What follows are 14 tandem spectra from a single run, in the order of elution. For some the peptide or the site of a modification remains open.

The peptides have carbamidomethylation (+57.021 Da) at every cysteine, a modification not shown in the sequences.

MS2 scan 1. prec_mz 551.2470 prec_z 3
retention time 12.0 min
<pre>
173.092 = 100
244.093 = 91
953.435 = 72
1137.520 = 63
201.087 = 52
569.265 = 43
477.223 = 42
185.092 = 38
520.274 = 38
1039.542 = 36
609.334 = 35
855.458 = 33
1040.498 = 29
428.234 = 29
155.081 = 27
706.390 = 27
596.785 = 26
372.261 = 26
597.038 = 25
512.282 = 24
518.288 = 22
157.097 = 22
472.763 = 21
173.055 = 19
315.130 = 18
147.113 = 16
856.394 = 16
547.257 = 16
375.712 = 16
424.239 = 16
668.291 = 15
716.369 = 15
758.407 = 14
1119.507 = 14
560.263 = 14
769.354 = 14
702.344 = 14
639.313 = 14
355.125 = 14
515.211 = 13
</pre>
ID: AEDGAAPSPSSET(ph)PKK
P(correct): 70%
Not ruled out: AEDGAAPSPSS(ph)ETPKK (confidence 15%); other (confidence 15%)
The doubt is over which residue is modified.
Precursor neutral mass: 1650.719 Da
Ions assigned (first sequence): y1+ 147.113; internal PS-CO 157.097; internal DG 173.055; a2+ 173.092; internal PS 185.092; b2+ 201.087; internal DGA 244.093; internal DGAA 315.130; b4-H2O+ 355.125; y3+ 372.261; y8-H3PO4++ 428.234; y8++ 477.223; b6+ 515.211; y10-H3PO4++ 520.274; y10-H2O++ 560.263; y10++ 569.265; y7-H3PO4+ 758.407; y6+ 769.354; y8-H3PO4+ 855.458; y7+ 856.394; y8+ 953.435; y10-H3PO4+ 1039.542; y10-H2O+ 1119.507; y10+ 1137.520

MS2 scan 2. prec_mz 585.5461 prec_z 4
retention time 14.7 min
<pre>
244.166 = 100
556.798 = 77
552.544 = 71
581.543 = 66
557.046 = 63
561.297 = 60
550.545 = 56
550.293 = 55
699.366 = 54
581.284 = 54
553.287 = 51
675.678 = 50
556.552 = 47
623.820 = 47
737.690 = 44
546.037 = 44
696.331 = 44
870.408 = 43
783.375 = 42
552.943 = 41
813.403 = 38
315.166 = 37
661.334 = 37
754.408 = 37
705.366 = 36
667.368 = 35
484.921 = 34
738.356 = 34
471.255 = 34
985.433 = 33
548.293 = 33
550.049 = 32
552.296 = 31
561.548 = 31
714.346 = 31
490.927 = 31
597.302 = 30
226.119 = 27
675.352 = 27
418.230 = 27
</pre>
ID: KADGVKPQTNSTKNSSAITS(ph)PK
P(correct): 75%
Not ruled out: KADGVKPQTNSTKNSSAIT(ph)SPK (confidence 15%)
The doubt is over which residue is modified.
Precursor neutral mass: 2338.155 Da
Ions assigned (first sequence): y2+ 244.166; b3+ 315.166; b5+ 471.255; precursor-NH3++++ 581.284; y19+++ 675.678; y6+ 696.331; y21+++ 737.690; y7+ 783.375; b16-H2O++ 813.403; y8+ 870.408

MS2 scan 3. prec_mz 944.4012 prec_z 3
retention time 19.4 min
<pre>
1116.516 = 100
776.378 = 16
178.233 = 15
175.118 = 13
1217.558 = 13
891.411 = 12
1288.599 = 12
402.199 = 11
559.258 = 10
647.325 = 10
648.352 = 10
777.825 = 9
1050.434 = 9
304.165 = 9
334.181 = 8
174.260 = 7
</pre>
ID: KSADAGS(ph)QKDSDDSAATPQDETIEER
P(correct): 35%
Not ruled out: KSADAGSQKDS(ph)DDSAATPQDETIEER (confidence 30%); KSADAGSQKDSDDS(ph)AATPQDETIEER (confidence 20%); KS(ph)ADAGSQKDSDDSAATPQDETIEER (confidence 5%)
The doubt is over which residue is modified.
Precursor neutral mass: 2830.182 Da
Ions assigned (first sequence): y1+ 175.118; y2+ 304.165; b4+ 402.199; y5+ 647.325; y6+ 776.378; y7+ 891.411; b10-H2O+ 1050.434; y9+ 1116.516; y10+ 1217.558; y11+ 1288.599

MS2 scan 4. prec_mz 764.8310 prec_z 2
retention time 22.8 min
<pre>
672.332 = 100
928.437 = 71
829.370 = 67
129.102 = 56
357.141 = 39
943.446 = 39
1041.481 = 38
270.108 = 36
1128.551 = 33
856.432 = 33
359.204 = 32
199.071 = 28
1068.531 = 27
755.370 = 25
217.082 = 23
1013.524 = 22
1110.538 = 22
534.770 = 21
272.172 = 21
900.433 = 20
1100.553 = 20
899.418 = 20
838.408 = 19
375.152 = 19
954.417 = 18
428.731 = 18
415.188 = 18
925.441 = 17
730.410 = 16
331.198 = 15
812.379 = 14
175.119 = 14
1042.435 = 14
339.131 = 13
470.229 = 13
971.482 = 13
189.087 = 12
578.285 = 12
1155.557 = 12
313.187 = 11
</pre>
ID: DTASLSTT(ph)PSESPR
P(correct): 90%
Not ruled out: DTASLST(ph)TPSESPR (confidence 5%)
The doubt is over which residue is modified.
Chemical formula: C58H98N17O29P | Intensity explained: 38% | Precursor neutral mass: 1527.647 Da | Residues whose order the peaks leave open: D1-T2, A3-S4, L5-T8, P9-E11
Ions assigned (first sequence): y1+ 175.119; a2+ 189.087; b2-H2O+ 199.071; b2+ 217.082; b3-H2O+ 270.108; y2+ 272.172; b4-H2O+ 357.141; y3+ 359.204; b4+ 375.152; b5-H2O+ 470.229; y6+ 672.332; y7-H3PO4+ 755.370; b10-H3PO4+ 943.446

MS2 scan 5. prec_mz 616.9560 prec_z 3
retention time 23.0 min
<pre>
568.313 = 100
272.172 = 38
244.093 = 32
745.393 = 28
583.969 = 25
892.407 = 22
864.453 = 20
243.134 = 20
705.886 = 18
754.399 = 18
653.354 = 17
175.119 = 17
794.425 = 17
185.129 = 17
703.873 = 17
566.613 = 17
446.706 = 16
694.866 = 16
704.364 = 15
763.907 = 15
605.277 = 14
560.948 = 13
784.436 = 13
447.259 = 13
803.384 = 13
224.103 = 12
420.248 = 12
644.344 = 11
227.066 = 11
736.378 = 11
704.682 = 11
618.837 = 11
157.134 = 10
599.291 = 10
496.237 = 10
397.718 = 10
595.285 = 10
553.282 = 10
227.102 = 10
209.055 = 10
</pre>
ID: DQTTS(ph)TTHINHISSVK
P(correct): 75%
Not ruled out: DQTT(ph)STTHINHISSVK (confidence 10%); other (confidence 15%)
The doubt is over which residue is modified.
Precursor neutral mass: 1847.846 Da
Ions assigned (first sequence): b2-NH3+ 227.066; b2+ 244.093; y4+ 420.248; y10++ 568.313; y11++ 618.837; y6-NH3+ 653.354; y13-H3PO4++ 703.873; y14-H3PO4++ 754.399; y7+ 784.436; y14++ 803.384

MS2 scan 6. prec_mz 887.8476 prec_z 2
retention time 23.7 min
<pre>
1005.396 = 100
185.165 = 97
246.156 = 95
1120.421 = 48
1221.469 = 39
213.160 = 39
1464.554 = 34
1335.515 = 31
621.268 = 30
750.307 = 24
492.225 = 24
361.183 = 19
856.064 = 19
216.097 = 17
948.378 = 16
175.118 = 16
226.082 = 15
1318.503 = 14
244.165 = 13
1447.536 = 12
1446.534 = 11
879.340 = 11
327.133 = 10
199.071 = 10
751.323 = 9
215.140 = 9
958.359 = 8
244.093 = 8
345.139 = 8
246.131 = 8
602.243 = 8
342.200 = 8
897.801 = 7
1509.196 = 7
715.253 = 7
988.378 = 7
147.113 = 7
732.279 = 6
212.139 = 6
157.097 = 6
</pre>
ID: VIENTDGS(ph)EEEMDAR
P(correct): 99%
Not ruled out: none
Chemical formula: C66H108N19O34PS | Intensity explained: 79% | Precursor neutral mass: 1773.681 Da | Residues whose order the peaks leave open: V1-I2, N4-S8
Ions assigned: y1+ 175.118; a2+ 185.165; b2+ 213.160; internal NT 216.097; internal EN-H2O 226.082; internal EN 244.093; y2+ 246.156; b3+ 342.200; internal ENT 345.139; y3+ 361.183; y4+ 492.225; y5+ 621.268; y6+ 750.307; y7+ 879.340; y8-H3PO4+ 948.378; y9-H3PO4+ 1005.396; y10-H3PO4+ 1120.421; y11-H3PO4+ 1221.469; y12-H3PO4+ 1335.515; y13-H3PO4+ 1464.554

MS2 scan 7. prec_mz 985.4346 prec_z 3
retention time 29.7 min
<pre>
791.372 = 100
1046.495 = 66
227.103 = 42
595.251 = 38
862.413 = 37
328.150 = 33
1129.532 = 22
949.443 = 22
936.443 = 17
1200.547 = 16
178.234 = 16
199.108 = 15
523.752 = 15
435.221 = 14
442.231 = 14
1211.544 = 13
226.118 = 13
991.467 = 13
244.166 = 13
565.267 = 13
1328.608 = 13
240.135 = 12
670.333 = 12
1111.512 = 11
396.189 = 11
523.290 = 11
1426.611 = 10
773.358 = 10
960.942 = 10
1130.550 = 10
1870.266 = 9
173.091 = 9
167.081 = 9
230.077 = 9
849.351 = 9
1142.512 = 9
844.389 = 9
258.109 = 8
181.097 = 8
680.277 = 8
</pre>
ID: GSEPETPSEKVEGSNGAAT(ph)PSAPVCGSGSK
P(correct): 85%
Not ruled out: other (confidence 15%)
Chemical formula: C116H189N34O52PS | Intensity explained: 66% | Precursor neutral mass: 2953.282 Da | Residues whose order the peaks leave open: G1-N15, G16-T19, P23-V24, G26-K30
Ions assigned: internal TP-H2O 181.097; internal TP 199.108; internal EP 227.103; internal PET 328.150; y8++ 396.189; y5+ 435.221; internal PSEK 442.231; y11++ 523.752; y12-H3PO4++ 565.267; y6+ 595.251; y8-H2O+ 773.358; y8+ 791.372; y9+ 862.413; y10+ 949.443; y11+ 1046.495; y12-H3PO4+ 1129.532; b25-H3PO4++ 1211.544; y15+ 1426.611

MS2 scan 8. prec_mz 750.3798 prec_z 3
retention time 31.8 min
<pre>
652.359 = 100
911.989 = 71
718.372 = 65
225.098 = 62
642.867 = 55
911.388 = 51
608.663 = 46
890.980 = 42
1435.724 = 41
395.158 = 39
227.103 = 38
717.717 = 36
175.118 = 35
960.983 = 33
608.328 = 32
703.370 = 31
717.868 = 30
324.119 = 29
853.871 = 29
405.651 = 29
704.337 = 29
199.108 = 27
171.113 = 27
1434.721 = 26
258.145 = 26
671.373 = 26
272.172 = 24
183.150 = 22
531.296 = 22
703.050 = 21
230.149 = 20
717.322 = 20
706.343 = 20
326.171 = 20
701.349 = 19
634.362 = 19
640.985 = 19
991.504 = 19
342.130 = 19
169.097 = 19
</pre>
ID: GLGTPAEATS(ph)PPRPRPGPTGPR
P(correct): 55%
Not ruled out: other (confidence 45%)
Precursor neutral mass: 2248.118 Da
Ions assigned: b2+ 171.113; y1+ 175.118; y2+ 272.172; y12-NH3++ 634.362; y12++ 642.867; precursor-H3PO4+++ 717.717; b19-H3PO4++ 911.989; b19++ 960.983

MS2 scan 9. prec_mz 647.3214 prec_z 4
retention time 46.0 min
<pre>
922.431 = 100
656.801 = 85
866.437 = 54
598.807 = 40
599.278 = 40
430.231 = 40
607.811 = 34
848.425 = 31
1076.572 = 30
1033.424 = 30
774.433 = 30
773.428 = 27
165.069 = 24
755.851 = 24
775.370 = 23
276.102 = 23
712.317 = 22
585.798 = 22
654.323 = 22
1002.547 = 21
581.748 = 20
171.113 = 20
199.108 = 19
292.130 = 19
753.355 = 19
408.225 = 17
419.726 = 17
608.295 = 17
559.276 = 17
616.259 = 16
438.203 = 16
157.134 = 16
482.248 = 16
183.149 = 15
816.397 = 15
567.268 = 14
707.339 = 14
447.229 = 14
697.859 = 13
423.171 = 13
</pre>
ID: ALEQSHSLPLPTPSSTS(ph)PTKGNTR
P(correct): 50%
Not ruled out: ALEQSHSLPLPTPSS(ph)TSPTKGNTR (confidence 20%); ALEQSHSLPLPTPSST(ph)SPTKGNTR (confidence 10%); ALEQSHSLPLPTPS(ph)STSPTKGNTR (confidence 10%)
The doubt is over which residue is modified.
Precursor neutral mass: 2585.256 Da
Ions assigned (first sequence): a2+ 157.134; internal PT-CO 171.113; internal PT 199.108; y12+++ 438.203; y4+ 447.229; b9++ 482.248; y12-H3PO4++ 607.811; y12++ 656.801; b7+ 753.355; y14++ 755.851; y7+ 773.428; b8-H2O+ 848.425; b8+ 866.437; b10+ 1076.572

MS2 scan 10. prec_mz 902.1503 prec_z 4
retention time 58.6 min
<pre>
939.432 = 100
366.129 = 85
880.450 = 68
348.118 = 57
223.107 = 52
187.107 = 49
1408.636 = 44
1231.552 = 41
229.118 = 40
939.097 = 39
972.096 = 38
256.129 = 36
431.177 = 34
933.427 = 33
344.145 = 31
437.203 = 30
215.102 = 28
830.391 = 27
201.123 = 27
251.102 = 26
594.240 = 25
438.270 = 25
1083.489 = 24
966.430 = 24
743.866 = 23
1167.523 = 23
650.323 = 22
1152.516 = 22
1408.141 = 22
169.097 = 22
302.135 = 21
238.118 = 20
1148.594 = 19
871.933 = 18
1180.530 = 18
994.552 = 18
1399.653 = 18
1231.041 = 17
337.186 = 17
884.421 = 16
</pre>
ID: YSDVEVPASVTGHSFASDGDSGTCSPLRHS(ph)FQK
P(correct): 60%
Not ruled out: YSDVEVPASVTGHSFASDGDSGTCS(ph)PLRHSFQK (confidence 15%); YSDVEVPASVTGHSFASDGDS(ph)GTCSPLRHSFQK (confidence 5%); other (confidence 20%)
The doubt is over which residue is modified.
Precursor neutral mass: 3604.572 Da
Ions assigned (first sequence): a2+ 223.107; internal PAS-H2O 238.118; b2+ 251.102; internal PAS 256.129; internal SDV 302.135; internal DVE 344.145; b3-H2O+ 348.118; b3+ 366.129; internal SDVE 431.177; b5+ 594.240; y13-H3PO4++ 743.866; y18-H3PO4++ 966.430; y8-H3PO4+ 994.552; y20-H3PO4++ 1083.489; y22-H3PO4++ 1180.530; y23-H3PO4++ 1231.041; y23-H3PO4++ isotope 1231.552; y27-H3PO4++ 1408.141; y26++ 1408.636

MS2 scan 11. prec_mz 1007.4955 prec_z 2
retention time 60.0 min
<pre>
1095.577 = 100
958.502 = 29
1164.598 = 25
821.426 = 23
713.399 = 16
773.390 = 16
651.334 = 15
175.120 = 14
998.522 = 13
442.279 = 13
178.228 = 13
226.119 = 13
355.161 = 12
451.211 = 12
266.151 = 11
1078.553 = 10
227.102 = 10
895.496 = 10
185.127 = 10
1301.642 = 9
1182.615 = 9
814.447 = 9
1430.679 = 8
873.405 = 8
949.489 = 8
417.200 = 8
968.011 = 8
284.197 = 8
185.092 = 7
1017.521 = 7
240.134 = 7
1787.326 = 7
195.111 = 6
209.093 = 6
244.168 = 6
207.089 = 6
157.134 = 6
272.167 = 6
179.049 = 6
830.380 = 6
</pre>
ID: AIVSPFHS(ph)PPSTPSSPGIR
P(correct): 99%
Not ruled out: none
Chemical formula: C87H137N24O29P | Intensity explained: 63% | Precursor neutral mass: 2012.976 Da | Residues whose order the peaks leave open: A1-I2, S4-S8, P10-S11, P13-S15, P16-I18
Ions assigned: a2+ 157.134; y1+ 175.120; internal SP 185.092; b2+ 185.127; b3+ 284.197; y4+ 442.279; y13-H3PO4++ 651.334; y7+ 713.399; y15-H3PO4++ 773.390; y8+ 814.447; b8-H3PO4+ 821.426; precursor-H3PO4++ 958.502; y10+ 998.522; y11-NH3+ 1078.553; y11+ 1095.577; y12-H3PO4+ 1164.598; y13-H3PO4+ 1301.642

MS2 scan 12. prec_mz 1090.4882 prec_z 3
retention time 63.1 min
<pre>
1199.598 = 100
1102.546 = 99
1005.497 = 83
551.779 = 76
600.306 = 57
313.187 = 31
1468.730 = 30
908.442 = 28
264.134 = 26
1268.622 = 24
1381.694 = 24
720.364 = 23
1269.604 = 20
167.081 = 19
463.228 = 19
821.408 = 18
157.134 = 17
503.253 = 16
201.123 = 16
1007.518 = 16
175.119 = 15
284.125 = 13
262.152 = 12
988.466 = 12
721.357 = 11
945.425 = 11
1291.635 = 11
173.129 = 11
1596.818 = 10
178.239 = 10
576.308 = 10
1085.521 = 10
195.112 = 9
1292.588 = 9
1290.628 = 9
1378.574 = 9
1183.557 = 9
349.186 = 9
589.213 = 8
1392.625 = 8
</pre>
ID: AIQAGCSQEEDSVSLQSLS(ph)PPPSTGSLSNSR
P(correct): 85%
Not ruled out: other (confidence 15%)
Chemical formula: C129H214N39O56PS | Intensity explained: 80% | Precursor neutral mass: 3268.443 Da | Residues whose order the peaks leave open: A1-Q3, A4-E9, E10-S19, G25-S26, S28-N29
Ions assigned: a2+ 157.134; internal SL-CO 173.129; y1+ 175.119; internal PP 195.112; internal SL 201.123; y2+ 262.152; b3+ 313.187; y4+ 463.228; y10++ 503.253; y11++ 551.779; y5+ 576.308; y12++ 600.306; y7+ 720.364; y8+ 821.408; y9+ 908.442; b9+ 945.425; y10-NH3+ 988.466; y10+ 1005.497; y11-NH3+ 1085.521; y11+ 1102.546; y12+ 1199.598; y13-H3PO4+ 1268.622; y14-H3PO4+ 1381.694; y15-H3PO4+ 1468.730; y16-H3PO4+ 1596.818

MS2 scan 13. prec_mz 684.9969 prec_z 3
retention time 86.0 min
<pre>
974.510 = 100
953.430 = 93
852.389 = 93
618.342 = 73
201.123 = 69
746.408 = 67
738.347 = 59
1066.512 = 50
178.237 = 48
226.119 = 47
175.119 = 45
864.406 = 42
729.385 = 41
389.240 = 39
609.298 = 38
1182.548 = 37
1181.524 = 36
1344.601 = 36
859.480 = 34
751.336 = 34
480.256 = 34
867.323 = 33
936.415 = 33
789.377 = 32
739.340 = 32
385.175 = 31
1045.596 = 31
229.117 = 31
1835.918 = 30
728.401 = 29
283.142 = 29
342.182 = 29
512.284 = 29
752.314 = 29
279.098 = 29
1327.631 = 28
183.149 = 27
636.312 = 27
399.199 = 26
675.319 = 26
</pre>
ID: GPETSS(ph)LDLVDIQTQLEK
P(correct): 40%
Not ruled out: GPETS(ph)SLDLVDIQTQLEK (confidence 35%); GPET(ph)SSLDLVDIQTQLEK (confidence 15%)
The doubt is over which residue is modified.
Precursor neutral mass: 2051.969 Da
Ions assigned (first sequence): b4+ 385.175; y3+ 389.240; y5+ 618.342; y6-H2O+ 728.401; y6-NH3+ 729.385; y6+ 746.408; y7+ 859.480; b8+ 867.323; y8+ 974.510

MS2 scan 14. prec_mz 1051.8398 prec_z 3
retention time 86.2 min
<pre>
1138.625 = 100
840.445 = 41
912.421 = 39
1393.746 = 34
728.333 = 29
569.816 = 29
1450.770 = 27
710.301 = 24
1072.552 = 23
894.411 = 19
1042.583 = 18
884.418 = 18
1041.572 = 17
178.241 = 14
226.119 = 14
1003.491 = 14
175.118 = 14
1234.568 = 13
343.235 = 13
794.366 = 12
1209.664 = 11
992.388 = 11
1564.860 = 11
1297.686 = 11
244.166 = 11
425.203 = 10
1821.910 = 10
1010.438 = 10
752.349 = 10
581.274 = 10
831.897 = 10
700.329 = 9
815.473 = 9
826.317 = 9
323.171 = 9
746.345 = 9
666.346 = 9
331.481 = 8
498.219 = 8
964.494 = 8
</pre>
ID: AGSRTGSEPS(ph)PPQGGGSLGPSAPPEEIWVLR
P(correct): 30%
Not ruled out: AGS(ph)RTGSEPSPPQGGGSLGPSAPPEEIWVLR (confidence 25%); AGSRTGS(ph)EPSPPQGGGSLGPSAPPEEIWVLR (confidence 20%); AGSRT(ph)GSEPSPPQGGGSLGPSAPPEEIWVLR (confidence 15%)
The doubt is over which residue is modified.
Precursor neutral mass: 3152.498 Da
Ions assigned (first sequence): y1+ 175.118; internal PQ 226.119; internal PPQ 323.171; y9++ 569.816; b8-H2O+ 728.333; b8+ 746.345; y6+ 815.473; b19-H3PO4++ 831.897; b10-H3PO4+ 912.421; b10-H2O+ 992.388; y8+ 1041.572; y8+ isotope 1042.583; y21++ 1072.552; y9+ 1138.625; y10+ 1209.664; b13-H3PO4+ 1234.568; y12+ 1393.746; y13+ 1450.770

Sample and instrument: Source species: Mus musculus. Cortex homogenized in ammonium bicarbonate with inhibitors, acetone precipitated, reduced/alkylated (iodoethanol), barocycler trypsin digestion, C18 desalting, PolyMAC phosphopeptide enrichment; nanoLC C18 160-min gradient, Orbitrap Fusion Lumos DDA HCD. Digestion enzyme: trypsin. MS2 spectra: HCD, acquired on Orbitrap Fusion Lumos.